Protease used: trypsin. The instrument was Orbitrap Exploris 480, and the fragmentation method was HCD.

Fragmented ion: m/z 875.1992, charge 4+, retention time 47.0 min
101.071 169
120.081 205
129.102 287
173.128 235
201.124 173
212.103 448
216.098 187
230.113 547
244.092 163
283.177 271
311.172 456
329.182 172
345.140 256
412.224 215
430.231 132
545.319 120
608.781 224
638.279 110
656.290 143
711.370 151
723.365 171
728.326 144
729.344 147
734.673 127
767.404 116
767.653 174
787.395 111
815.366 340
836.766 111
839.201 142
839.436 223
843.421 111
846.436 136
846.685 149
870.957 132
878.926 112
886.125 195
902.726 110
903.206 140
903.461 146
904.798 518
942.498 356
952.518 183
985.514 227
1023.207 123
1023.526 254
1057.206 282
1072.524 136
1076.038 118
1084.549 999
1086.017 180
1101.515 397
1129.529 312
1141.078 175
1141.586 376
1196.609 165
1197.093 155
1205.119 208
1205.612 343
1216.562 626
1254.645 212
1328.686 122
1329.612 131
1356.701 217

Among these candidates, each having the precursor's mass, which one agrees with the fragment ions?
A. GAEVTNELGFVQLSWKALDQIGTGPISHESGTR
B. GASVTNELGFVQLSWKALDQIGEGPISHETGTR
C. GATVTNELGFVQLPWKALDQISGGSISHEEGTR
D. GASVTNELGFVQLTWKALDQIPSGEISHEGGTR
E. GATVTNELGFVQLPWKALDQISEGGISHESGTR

Candidate C. Matched b and y fragment ions: 0 for A, 1 for B, 23 for C, 2 for D and 21 for E.

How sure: 0.99
Fragment annotation:
m/z 728.326: y6
m/z 815.366: y7
m/z 1129.529: y11
m/z 1216.562: y12
m/z 608.781: y12 2+
m/z 729.344: y14 2+
m/z 878.926: y17 2+
m/z 1084.549: y20 2+
m/z 723.365: y20 3+
m/z 1141.078: y21 2+
m/z 1205.119: y22 2+
m/z 1254.645: y23 2+
m/z 836.766: y23 3+
m/z 1356.701: y25 2+
m/z 904.798: y25 3+
m/z 942.498: y26 3+
m/z 985.514: y27 3+
m/z 1023.526: y28 3+
m/z 1057.206: y29 3+
m/z 230.113: b3
m/z 329.182: b4
m/z 430.231: b5
m/z 843.421: b9
m/z 1076.038: y20-NH3 2+
m/z 1196.609: y22-NH3 2+
m/z 212.103: b3-H2O
m/z 311.172: b4-H2O
m/z 412.224: b5-H2O
m/z 656.290: b7-NH3
m/z 1072.524: b11-NH3
m/z 101.071: a2
m/z 870.957: prec-NH3 4+
m/z 173.128: int TV-CO
m/z 201.124: int TV
m/z 216.098: int TN
m/z 244.092: int NE
m/z 345.140: int TNE
m/z 120.081: F immonium
m/z 1141.586: y21 2+ isotope
m/z 1205.612: y22 2+ isotope